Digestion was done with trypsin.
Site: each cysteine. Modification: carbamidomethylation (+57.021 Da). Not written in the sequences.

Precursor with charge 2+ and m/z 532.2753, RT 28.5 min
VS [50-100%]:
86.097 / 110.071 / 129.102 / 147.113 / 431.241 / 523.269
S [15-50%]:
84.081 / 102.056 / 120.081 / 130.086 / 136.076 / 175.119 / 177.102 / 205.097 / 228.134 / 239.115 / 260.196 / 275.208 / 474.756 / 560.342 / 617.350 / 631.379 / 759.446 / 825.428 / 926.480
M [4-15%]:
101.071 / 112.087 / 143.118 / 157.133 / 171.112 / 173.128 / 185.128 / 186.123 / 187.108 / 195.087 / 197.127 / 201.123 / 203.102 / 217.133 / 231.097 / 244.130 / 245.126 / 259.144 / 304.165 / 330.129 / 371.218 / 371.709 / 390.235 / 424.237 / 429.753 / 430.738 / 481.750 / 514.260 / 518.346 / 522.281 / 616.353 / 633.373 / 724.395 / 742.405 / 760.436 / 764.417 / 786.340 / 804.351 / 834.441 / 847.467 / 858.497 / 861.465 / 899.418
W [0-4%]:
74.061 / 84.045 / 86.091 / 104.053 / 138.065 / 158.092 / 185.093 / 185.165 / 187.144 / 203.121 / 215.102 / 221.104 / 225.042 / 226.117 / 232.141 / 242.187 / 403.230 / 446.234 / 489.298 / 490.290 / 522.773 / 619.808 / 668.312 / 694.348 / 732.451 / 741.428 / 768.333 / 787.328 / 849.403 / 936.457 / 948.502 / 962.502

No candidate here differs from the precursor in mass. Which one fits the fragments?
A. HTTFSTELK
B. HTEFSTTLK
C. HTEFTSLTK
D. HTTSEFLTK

The peptide is HTTFSTELK (A).

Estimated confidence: 99%
Annotated peaks: 74.061 -> immonium T; 84.045 -> immonium E-H2O; 84.081 -> immonium K-NH3; 86.097 -> immonium L/I; 102.056 -> immonium E; 110.071 -> immonium H; 120.081 -> immonium F; 129.102 -> y1-H2O; 130.086 -> y1-NH3; 147.113 -> y1; 221.104 -> b2-H2O; 239.115 -> b2; 242.187 -> y2-H2O; 260.196 -> y2; 490.290 -> y4; 523.269 -> prec-H2O^2+; 724.395 -> y6; 786.340 -> b7-H2O; 804.351 -> b7; 825.428 -> y7; 899.418 -> b8-H2O; 926.480 -> y8